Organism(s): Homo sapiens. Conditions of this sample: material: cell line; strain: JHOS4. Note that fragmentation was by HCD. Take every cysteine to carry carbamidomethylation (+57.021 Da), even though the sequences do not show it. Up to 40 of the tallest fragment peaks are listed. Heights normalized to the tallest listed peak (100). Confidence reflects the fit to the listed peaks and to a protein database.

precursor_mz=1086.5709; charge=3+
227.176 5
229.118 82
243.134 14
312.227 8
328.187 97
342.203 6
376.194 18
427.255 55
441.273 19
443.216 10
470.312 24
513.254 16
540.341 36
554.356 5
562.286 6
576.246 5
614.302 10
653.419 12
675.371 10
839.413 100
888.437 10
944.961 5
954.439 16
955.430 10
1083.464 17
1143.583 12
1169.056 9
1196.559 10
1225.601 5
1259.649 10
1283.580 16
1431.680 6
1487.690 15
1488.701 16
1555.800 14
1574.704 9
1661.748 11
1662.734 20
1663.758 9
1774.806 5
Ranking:
#1 [+42.0106]-VKDLVVLLFETALLSSGFSLEDPQTHSNR	90%
Chemical formula: C146H233N37O47; Monoisotopic mass: 3256.6980 Da; Precursor mass error: -2.2 ppm; Matched intensity: 55%; Protein: Heat shock protein HSP 90-beta (HSP90AB1, P08238); Residues: 651-679; Measured neutral mass: 3256.691 Da
Ions assigned: 312.227 [int LVV], 328.187 [int DLV], 376.194 [y_3], 427.255 [int DLVV], 513.254 [y_4], 614.302 [y_5], 839.413 [y_7], 954.439 [y_8], 1083.464 [y_9], 1196.559 [y_10], 1283.580 [y_11], 1487.690 [y_13], 1488.701 [y_13 13C], 1574.704 [y_14], 1661.748 [y_15], 1774.806 [y_16]